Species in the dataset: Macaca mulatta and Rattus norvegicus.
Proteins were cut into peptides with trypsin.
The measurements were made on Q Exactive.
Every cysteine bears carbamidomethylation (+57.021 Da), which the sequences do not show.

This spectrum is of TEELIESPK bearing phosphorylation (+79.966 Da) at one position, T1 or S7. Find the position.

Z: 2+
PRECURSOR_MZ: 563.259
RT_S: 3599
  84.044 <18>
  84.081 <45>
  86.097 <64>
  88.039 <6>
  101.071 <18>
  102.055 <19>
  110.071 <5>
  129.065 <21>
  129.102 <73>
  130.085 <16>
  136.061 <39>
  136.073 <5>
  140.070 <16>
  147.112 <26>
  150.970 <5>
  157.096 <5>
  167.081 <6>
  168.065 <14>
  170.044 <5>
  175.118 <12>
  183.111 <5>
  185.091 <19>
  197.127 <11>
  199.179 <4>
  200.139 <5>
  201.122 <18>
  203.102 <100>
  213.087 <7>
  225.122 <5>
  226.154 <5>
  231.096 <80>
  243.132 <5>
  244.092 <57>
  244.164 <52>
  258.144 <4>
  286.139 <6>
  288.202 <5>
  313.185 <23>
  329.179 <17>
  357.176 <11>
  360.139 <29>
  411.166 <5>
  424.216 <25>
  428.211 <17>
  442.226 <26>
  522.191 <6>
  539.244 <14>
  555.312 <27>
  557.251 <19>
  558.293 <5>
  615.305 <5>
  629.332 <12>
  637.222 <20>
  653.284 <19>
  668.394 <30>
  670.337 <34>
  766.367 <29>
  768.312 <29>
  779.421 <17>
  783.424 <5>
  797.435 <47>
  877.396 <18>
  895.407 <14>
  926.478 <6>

S7 accounts for b2 at 231.096, b3 at 360.139 and y6 at 766.367, which T1 cannot do. The residue carrying it is S7: TEELIES[Phospho]PK.

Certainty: 0.99
Annotated peaks: 84.044 imm E-H2O; 84.081 imm K-NH3; 86.097 imm L/I; 102.055 imm E; 129.102 y1-H2O; 130.085 y1-NH3; 147.112 y1; 203.102 a2; 213.087 b2-H2O; 225.122 internal EL-H2O; 226.154 y2-H2O; 231.096 b2; 243.132 internal EL; 244.164 y2; 313.185 y3-H3PO4; 360.139 b3; 411.166 y3; 442.226 y4-H3PO4; 522.191 y4-H2O; 555.312 y5-H3PO4; 653.284 y5; 668.394 y6-H3PO4; 766.367 y6; 797.435 y7-H3PO4; 877.396 y7-H2O; 895.407 y7; 926.478 y8-H3PO4